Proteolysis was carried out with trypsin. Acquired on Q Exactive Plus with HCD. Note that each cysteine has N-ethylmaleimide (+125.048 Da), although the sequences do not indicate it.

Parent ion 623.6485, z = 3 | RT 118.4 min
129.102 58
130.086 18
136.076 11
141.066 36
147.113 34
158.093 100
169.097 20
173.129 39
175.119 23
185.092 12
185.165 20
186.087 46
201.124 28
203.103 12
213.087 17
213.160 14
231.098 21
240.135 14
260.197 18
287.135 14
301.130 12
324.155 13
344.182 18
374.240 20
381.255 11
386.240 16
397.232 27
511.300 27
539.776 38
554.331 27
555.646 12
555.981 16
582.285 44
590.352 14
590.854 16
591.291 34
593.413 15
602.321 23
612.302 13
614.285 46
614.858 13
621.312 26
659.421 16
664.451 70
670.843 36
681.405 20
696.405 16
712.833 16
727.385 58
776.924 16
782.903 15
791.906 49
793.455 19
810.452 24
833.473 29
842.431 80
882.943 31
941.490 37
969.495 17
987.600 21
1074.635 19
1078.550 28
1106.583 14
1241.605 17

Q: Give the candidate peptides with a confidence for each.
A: NATEIVYHMEAVHNIK
Estimated confidence: 0.99

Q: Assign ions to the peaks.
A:
129.10 y1-H2O
130.09 y1-NH3
136.08 Imm-Y
147.11 y1
158.09 a2
185.17 int. IV-CO
186.09 b2
203.10 int. TE-CO
213.09 int. TE-H2O
213.16 int. IV
231.10 int. TE
260.20 y2
287.14 b3
301.13 int. YH
344.18 int. TEI
374.24 y3
511.30 y4
539.78 y9^2
612.30 y10-H2O^2
621.31 y10^2
670.84 y11^2
681.41 y6
727.39 y12^2
782.90 y13-H2O^2
791.91 y13^2
810.45 y7
842.43 y14^2
941.49 y8
1078.55 y9
1241.61 y10

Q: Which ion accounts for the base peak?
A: The peak at m/z 158.093 belongs to a2, i.e. the first 2 residues (NA), charge 1+, minus CO.

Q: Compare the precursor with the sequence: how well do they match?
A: The error is -0.7 ppm, given a calculated m/z of 623.6490.

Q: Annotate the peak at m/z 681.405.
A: The ion at m/z 681.405 is y6, corresponding to the last 6 residues (AVHNIK), charge 1+.